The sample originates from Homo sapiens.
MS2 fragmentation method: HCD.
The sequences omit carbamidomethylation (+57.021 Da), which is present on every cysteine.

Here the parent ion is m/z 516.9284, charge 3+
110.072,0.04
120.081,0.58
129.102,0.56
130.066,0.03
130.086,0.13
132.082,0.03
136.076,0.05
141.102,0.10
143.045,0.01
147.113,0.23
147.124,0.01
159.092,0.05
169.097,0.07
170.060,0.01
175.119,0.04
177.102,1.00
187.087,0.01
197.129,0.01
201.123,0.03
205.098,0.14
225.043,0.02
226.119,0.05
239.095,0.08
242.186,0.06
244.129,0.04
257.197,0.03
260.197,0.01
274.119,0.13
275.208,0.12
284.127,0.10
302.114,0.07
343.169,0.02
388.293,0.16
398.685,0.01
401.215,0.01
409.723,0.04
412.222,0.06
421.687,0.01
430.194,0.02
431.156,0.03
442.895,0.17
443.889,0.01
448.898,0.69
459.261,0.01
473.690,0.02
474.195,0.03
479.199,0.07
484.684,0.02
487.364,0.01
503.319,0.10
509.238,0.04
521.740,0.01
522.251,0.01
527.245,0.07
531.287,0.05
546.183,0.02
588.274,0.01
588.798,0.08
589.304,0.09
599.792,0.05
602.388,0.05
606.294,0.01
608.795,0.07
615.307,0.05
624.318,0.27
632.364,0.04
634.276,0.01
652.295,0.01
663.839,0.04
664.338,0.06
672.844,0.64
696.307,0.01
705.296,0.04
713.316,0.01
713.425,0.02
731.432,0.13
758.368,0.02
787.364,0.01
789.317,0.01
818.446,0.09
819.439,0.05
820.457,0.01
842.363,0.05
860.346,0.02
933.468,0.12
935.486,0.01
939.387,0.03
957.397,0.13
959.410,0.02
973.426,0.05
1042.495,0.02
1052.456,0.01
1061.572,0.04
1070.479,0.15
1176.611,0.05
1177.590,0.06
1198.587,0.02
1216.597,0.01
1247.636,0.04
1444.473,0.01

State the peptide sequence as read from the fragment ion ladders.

Precursor: m/z 516.9284; charge: 3+; neutral mass: 1547.763 Da.

y series read C-terminus first; origin at water plus a proton (19.018):
y1 147.113: +128.095 = K
y2 275.208: +128.095 = K
y3 388.293: +113.085 = L/I
y4 503.319: +115.026 = D
y5 632.364: +129.045 = E
y6 818.446: +186.082 = W
y7 933.468: +115.022 = D
y8 1061.572: +128.104 = K
y? 1247.636: +186.064 = a gap (could be W, or A + D, or E + G, in either order)
Last y ion to whole peptide (MH+): 301.13 = a gap (residues unknown)

Partial sequence: (301.13 Da)(186.064 Da)KDWEDLKK. Each L may be isoleucine.

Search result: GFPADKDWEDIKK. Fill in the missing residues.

Gap 301.13 -> GFP (301.143)
Gap 186.064 -> AD (186.064)
Calculated mass 1547.762 Da; observed 1547.763 Da.

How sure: high
Peak labels: 147.113 = y1; 275.208 = y2; 388.293 = y3; 503.319 = y4; 632.364 = y5; 818.446 = y6; 409.723 = y6^2; 933.468 = y7; 1061.572 = y8; 531.287 = y8^2; 588.798 = y9^2; 1247.636 = y10; 624.318 = y10^2; 672.844 = y11^2; 448.898 = y11^3; 205.098 = b2; 129.102 = y1-18; 130.086 = y1-17; 257.197 = y2-18; 401.215 = y6-17^2; 615.307 = y10-18^2; 663.839 = y11-18^2; 664.338 = y11-17^2; 187.087 = b2-18; 177.102 = a2; 141.102 = int(PA-28); 169.097 = int(PA); 242.186 = int(IK); 244.129 = int(DK); 274.119 = int(DW-28); 284.127 = int(PAD); 302.114 = int(DW); 412.222 = int(PADK); 430.194 = int(ADKD); 431.156 = int(DWE); 527.245 = int(PADKD); 546.183 = int(DWED); 120.081 = imm. F; 159.092 = imm. W; 589.304 = y9^2+i